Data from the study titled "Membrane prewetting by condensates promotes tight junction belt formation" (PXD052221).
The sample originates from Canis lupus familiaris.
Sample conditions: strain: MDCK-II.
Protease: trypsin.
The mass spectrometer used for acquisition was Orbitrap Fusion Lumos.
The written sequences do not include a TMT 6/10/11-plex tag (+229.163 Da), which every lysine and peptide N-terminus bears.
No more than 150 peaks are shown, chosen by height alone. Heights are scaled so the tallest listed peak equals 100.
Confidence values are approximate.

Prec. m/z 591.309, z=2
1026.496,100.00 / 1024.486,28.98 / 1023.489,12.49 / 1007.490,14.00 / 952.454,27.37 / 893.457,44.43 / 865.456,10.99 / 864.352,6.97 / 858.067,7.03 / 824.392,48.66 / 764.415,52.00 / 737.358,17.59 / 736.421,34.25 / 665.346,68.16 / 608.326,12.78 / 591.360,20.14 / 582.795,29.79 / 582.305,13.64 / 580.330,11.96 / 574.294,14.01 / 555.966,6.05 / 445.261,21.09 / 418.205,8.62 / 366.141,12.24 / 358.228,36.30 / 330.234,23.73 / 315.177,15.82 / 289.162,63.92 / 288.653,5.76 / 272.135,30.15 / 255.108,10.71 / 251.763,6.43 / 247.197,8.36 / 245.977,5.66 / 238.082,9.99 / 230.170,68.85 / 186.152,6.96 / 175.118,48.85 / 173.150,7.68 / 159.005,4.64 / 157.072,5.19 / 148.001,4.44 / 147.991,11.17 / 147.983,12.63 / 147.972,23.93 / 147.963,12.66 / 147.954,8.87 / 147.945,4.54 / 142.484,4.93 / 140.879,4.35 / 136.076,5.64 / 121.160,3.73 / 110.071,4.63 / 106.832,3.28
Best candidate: QSYGVENR
Confidence: almost certain, 99%
Mods: only the fixed ones
Formula: C47[13C]4H81N14[15N]O17
Intensity explained: 61%
Bonds covered: 7 of 7
From protein: G protein-coupled receptor class C group 5 member A (GPRC5A, A0A8C0RLU4)
Position in protein: 291-298
Species: Canis lupus
Observed mass: 1180.603 Da
Order not fixed by the main ion series: none
Explained peaks: cleaved tag (230.170), b4 (665.346), y2 (289.162), b5 (764.415), y1 (175.118), y7 (824.392), b6 (893.457), b1 (358.228), a5 (736.421), y2-NH3 (272.135), p-NH3^2+ (582.795), a1 (330.234), b2 (445.261), y6 (737.358), y5 (574.294), p-H2O^2+ (582.305), b3 (608.326), a3 (580.330), a6 (865.456), y3 (418.205), imm Y (136.076)